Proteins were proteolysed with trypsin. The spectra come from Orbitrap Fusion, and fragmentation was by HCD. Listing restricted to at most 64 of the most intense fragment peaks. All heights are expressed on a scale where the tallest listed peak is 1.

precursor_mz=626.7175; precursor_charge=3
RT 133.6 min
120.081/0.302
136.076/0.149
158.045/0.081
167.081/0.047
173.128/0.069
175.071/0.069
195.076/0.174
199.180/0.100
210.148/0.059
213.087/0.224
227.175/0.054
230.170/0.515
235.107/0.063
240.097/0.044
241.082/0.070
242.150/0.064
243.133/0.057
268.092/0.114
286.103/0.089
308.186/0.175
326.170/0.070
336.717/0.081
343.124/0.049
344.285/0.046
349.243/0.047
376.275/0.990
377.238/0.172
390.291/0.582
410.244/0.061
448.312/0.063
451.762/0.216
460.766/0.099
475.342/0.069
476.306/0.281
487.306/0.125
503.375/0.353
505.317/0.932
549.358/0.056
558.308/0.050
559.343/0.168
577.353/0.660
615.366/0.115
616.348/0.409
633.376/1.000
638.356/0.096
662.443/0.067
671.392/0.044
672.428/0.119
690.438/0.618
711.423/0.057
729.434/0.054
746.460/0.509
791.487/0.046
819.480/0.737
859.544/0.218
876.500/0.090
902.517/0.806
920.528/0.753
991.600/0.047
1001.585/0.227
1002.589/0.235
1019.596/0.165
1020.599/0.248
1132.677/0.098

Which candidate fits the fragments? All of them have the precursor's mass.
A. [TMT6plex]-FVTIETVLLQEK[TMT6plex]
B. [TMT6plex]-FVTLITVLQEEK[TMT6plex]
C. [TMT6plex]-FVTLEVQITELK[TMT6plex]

Option: A; peptide: [TMT6plex]-FVTIETVLLQEK[TMT6plex]. In terms of matched b and y ions, the counts are 13 for A, 6 for B and 6 for C.

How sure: 0.99
Interpreted peaks: [(120.081, "Imm-F"), (199.180, "int(LL-CO)"), (227.175, "int(LL)"), (230.170, "tag ion"), (242.150, "int(LQ)"), (243.133, "int(IE)"), (308.186, "y3-H2O²⁺"), (349.243, "a1"), (376.275, "y1"), (377.238, "b1"), (448.312, "a2"), (476.306, "b2"), (487.306, "y2-H2O"), (505.317, "y2"), (549.358, "a3"), (559.343, "b3-H2O"), (577.353, "b3"), (615.366, "y3-H2O"), (616.348, "y3-NH3"), (633.376, "y3"), (662.443, "a4"), (672.428, "b4-H2O"), (690.438, "b4"), (729.434, "y4-NH3"), (746.460, "y4"), (791.487, "a5"), (819.480, "b5"), (859.544, "y5"), (902.517, "b6-H2O"), (920.528, "b6"), (991.600, "a7"), (1001.585, "b7-H2O"), (1002.589, "b7-H2O M+1"), (1019.596, "b7"), (1132.677, "b8")]